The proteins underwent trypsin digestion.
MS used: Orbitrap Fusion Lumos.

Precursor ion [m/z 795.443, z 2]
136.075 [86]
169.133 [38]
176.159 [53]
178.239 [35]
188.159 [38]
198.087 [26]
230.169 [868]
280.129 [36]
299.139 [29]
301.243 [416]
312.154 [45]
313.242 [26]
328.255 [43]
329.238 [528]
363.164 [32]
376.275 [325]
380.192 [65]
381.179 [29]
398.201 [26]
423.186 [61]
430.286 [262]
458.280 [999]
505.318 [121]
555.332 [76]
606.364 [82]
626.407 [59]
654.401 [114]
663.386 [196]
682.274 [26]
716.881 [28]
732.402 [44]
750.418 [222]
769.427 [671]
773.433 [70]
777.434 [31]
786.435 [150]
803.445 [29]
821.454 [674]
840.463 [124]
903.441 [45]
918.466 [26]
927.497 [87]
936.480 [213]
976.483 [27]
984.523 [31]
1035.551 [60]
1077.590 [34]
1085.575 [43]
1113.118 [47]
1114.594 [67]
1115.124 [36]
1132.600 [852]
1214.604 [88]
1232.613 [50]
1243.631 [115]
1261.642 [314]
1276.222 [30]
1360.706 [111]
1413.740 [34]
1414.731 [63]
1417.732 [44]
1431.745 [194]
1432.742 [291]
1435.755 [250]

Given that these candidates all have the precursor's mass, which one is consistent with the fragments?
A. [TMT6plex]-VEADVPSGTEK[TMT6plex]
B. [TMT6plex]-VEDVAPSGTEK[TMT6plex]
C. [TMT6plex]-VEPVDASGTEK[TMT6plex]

Answer: C

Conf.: very strong, 99%
What each peak is: 230.169 = cleaved tag, 301.243 = a1, 312.154 = int. PVD, 329.238 = b1, 376.275 = y1, 430.286 = a2, 458.280 = b2, 505.318 = y2, 555.332 = b3, 606.364 = y3, 626.407 = a4, 654.401 = b4, 663.386 = y4, 732.402 = y5-H2O, 750.418 = y5, 769.427 = b5, 786.435 = precursor-H2O++, 803.445 = y6-H2O, 821.454 = y6, 840.463 = b6, 918.466 = y7-H2O, 927.497 = b7, 936.480 = y7, 984.523 = b8, 1035.551 = y8, 1085.575 = b9, 1114.594 = y9-H2O, 1132.600 = y9, 1214.604 = b10, 1243.631 = y10-H2O, 1261.642 = y10